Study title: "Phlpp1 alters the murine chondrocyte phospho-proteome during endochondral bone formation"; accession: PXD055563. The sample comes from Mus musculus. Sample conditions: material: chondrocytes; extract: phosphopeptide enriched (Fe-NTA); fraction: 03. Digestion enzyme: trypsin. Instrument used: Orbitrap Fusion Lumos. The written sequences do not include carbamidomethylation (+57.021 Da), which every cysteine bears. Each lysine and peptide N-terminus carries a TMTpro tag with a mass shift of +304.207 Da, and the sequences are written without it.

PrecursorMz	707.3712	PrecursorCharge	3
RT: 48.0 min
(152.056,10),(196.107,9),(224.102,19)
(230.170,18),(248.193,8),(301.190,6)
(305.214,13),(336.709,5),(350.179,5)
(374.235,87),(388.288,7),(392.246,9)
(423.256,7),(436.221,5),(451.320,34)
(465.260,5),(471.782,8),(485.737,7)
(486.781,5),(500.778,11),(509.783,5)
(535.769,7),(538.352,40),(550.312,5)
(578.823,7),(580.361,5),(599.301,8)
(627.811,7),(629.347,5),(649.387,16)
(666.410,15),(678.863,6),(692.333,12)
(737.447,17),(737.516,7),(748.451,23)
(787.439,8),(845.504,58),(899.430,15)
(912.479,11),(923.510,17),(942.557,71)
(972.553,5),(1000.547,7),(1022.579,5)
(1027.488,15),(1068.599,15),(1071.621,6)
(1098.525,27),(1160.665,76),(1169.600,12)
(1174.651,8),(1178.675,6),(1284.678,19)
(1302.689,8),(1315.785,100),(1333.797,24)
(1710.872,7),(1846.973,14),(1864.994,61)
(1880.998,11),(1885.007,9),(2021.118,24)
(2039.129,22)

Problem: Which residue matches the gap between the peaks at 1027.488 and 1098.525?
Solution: The difference is 71.037, which corresponds to alanine (A), residue mass 71.037.

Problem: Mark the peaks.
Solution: y2 at 538.352, y1 at 451.320, b8 at 1098.525, y6 at 923.510, y4 at 737.447, y3-NH3 at 649.387, y3 at 666.410, b5 at 899.430, b7 at 1027.488, intact tag at 305.214, b11 2+ at 692.333, b8-H3PO4 2+ at 500.778, b9 2+ at 599.301, b10 2+ at 627.811, b6 2+ at 485.737, b8-H3PO4 at 1000.547, b10-H3PO4 2+ at 578.823, b12-H3PO4 2+ at 678.863, b3-H3PO4 2+ at 301.190, b9-H3PO4 2+ at 550.312, b4-H3PO4 2+ at 336.709, b3 2+ at 350.179, b7-H3PO4 2+ at 465.260, y7 at 1022.579

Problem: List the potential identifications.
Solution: ARS(ph)AEAGAVGEAQSK
Match probability: 99%
Other contenders: none found

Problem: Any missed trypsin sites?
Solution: 1 altogether: after R2.

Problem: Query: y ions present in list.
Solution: y1, y2, y3, y4, y6 and y7.

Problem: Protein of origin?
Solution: ATP-dependent RNA helicase DHX29 (Dhx29, Q6PGC1), residues 25 to 39.